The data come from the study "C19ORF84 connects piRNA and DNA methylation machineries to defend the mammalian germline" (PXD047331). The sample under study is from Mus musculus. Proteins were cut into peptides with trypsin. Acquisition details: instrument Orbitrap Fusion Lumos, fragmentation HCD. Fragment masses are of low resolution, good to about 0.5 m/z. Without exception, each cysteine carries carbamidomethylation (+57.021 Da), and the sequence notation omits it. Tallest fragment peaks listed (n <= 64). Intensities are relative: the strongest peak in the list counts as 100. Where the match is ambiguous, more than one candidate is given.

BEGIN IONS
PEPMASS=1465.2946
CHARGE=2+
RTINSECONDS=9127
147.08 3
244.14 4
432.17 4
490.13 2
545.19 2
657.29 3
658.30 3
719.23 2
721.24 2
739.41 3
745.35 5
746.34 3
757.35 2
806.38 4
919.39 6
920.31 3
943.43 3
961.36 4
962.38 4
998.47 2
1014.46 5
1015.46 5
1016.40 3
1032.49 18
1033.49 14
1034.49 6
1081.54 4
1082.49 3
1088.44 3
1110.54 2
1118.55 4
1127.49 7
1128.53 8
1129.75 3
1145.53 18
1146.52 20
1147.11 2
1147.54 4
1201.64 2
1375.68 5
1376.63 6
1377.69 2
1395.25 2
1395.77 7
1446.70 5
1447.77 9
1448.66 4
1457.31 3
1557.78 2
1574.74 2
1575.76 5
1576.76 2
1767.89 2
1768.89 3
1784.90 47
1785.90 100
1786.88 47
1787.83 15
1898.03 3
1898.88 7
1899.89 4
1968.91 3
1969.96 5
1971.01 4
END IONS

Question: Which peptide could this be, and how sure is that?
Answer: ILLSQTTGM[+15.9949]AIPLQASSLDDISLLSTPK
Probability: 99%
Next best: -

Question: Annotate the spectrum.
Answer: 147.08 y(1), 244.14 y(2), 432.17 y(4), 545.19 y(5), 739.41 b(7)-H2O, 745.35 y(7), 746.34 y(7) 13C, 757.35 b(7), 943.43 b(9)-H2O, 961.36 b(9), 1014.46 b(10)-H2O, 1032.49 b(10), 1033.49 b(10) 13C, 1088.44 y(10), 1127.49 b(11)-H2O, 1128.53 b(11)-NH3, 1145.53 b(11), 1201.64 y(11), 1375.68 y(13), 1446.70 y(14), 1557.78 y(15)-NH3, 1574.74 y(15), 1767.89 y(17)-NH3, 1784.90 y(17), 1898.03 y(18), 1968.91 y(19)